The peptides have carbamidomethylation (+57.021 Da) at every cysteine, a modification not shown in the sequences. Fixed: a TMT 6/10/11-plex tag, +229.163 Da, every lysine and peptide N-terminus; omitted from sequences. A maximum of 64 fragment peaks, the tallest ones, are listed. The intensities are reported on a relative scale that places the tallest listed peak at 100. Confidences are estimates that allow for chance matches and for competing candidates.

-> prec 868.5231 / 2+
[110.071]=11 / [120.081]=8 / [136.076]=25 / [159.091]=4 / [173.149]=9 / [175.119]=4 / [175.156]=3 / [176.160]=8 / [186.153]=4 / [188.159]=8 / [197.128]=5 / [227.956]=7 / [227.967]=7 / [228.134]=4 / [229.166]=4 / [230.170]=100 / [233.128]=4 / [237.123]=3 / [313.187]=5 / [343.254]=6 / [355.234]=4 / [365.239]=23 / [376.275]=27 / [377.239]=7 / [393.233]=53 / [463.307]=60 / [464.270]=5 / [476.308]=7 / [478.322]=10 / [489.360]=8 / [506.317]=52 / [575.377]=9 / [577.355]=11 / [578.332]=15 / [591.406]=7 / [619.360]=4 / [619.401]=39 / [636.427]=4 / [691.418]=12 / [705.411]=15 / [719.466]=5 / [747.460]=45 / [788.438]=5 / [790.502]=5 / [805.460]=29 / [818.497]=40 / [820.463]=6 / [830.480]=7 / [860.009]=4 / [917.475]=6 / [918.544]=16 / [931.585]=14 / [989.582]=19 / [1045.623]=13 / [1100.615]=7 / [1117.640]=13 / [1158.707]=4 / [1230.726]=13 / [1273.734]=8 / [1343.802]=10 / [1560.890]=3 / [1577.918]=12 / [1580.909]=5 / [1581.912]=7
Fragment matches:
376.275  y1 +K
463.307  y2 +S
578.332  y3 +D
691.418  y4 +L
805.460  y5 +N
918.544  y6 +I
989.582  y7 +A
1117.640  y8 +Q
1230.726  y9 +L
1343.802  y10 +L
393.233  b1 +Y
506.317  b2 +L
619.401  b3 +L
747.460  b4 +Q
818.497  b5 +A
931.585  b6 +I
1045.623  b7 +N
1158.707  b8 +L
1273.734  b9 +D
788.438  y5-NH3
1100.615  y8-NH3
365.239  a1
478.322  a2
591.406  a3
719.466  a4
790.502  a5
860.009  parent-NH3^2
228.134  IN internal
313.187  LQA internal
355.234  LLQ internal
136.076  imm Y
230.170  intact tag
Ranking:
  YLLQAINLDSK (confidence 0.99)
Formula: C74[13C]8H136N16[15N]2O22
Error: +1.8 ppm
Bonds covered: 10 of 10
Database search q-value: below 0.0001

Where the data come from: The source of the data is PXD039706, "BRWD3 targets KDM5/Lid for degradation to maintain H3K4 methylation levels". The biological material was derived from Drosophila melanogaster. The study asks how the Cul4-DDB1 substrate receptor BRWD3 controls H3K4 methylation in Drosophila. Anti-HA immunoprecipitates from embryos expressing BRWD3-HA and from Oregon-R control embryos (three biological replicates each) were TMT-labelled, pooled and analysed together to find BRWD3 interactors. Sample conditions: material: embryos; time: 18-24 h after egg laying; extract: anti-HA immunoprecipitation; mixed conditions: BRWD3-HA IP and Oregon-R control IP, 3 replicates each. Enzyme used for proteolysis: trypsin. Instrument: Orbitrap Fusion; fragmentation: HCD.